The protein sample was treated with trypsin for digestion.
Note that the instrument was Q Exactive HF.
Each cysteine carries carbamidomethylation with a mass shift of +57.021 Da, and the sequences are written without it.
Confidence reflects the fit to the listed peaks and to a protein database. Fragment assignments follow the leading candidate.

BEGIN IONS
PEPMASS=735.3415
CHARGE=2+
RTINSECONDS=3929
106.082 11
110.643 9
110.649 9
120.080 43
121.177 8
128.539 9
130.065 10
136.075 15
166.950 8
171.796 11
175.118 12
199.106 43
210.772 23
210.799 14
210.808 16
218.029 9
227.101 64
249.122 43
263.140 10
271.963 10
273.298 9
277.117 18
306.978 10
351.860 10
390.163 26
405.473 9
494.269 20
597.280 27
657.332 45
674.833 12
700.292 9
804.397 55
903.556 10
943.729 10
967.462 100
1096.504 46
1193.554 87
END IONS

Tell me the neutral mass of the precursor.
Computed: 1468.668 Da. Method: (m/z − 1.00728) × 2.

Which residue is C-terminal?
Arginine, written R.

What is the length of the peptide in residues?
It has 11 residues.

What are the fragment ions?
y1 +R (175.118); y4 +AFT (494.269); y5 +Y (657.332); y6 +F (804.397); y7 +Y (967.462); y8 +E (1096.504); y9 +P (1193.554); y9^2 (597.280); b2 +FE (277.117); a2 (249.122); internal-EP-CO (199.106); internal-EP (227.101); internal-PEY (390.163); internal-PEYFY (700.292); Imm-F (120.080); Imm-Y (136.075)

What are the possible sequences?
FEPEYFYAFTR
Probability correct: 0.99